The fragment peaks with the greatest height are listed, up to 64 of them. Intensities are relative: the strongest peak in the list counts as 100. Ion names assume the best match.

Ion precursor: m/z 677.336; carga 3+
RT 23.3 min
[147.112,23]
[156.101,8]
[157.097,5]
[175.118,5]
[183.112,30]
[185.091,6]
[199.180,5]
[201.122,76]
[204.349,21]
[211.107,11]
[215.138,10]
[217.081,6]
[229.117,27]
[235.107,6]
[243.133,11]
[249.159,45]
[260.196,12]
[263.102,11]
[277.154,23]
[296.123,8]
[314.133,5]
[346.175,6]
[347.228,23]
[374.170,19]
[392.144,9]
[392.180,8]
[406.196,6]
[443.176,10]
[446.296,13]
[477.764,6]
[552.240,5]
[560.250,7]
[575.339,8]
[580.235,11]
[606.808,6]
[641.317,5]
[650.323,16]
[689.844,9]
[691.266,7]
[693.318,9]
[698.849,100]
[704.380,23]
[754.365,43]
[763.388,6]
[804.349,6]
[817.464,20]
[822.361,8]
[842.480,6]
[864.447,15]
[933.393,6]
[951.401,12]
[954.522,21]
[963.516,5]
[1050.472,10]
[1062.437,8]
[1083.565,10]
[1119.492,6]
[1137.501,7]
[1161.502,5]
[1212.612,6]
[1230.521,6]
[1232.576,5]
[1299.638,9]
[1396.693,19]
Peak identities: 147.112 [y1 +K]; 260.196 [y2 +L]; 347.228 [y3 +S]; 446.296 [y4 +V]; 575.339 [y5 +E]; 704.380 [y6 +E]; 817.464 [y7 +I]; 954.522 [y8 +H]; 477.764 [y8 2+]; 1083.565 [y9 +E]; 1212.612 [y10 +E]; 606.808 [y10 2+]; 1299.638 [y11 +S]; 650.323 [y11 2+]; 1396.693 [y12 +P]; 698.849 [y12 2+]; 229.117 [b2 +EV]; 392.180 [b3 +Y]; 215.138 [y4-NH3 2+]; 641.317 [y11-H2O 2+]; 689.844 [y12-H2O 2+]; 754.365 [y13-H2O 2+]; 211.107 [b2-H2O]; 374.170 [b3-H2O]; 201.122 [a2]; 157.097 [int. PS-CO]; 185.091 [int. PS]; 217.081 [int. SE]; 243.133 [int. LE]; 249.159 [int. YL-CO]; 277.154 [int. YL]; 296.123 [int. EPS-H2O]; 314.133 [int. EPS]; 406.196 [int. YLE]; 443.176 [int. EPSE]; 580.235 [int. PSEEH]; 693.318 [int. PSEEHI]
Call: EVYLEPSEEHIEEVSLK (0.99)
Chemical formula: C90H140N20O33; Explained intensity: 74%; Protein's organism: Mus musculus; Precursor neutral mass: 2028.986 Da; Residues whose order the peaks leave open: E1-V2, L4-E5

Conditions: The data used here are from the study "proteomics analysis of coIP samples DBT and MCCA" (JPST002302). In terms of species, the sample is from Mus musculus. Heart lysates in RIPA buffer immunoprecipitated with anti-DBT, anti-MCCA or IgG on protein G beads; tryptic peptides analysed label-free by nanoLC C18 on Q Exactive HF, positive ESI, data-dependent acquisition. Sample details: genotype: wild type; treatment: anti-MCCA antibody pull-down. Proteins were subjected to digestion with trypsin. Fragmentation method: HCD.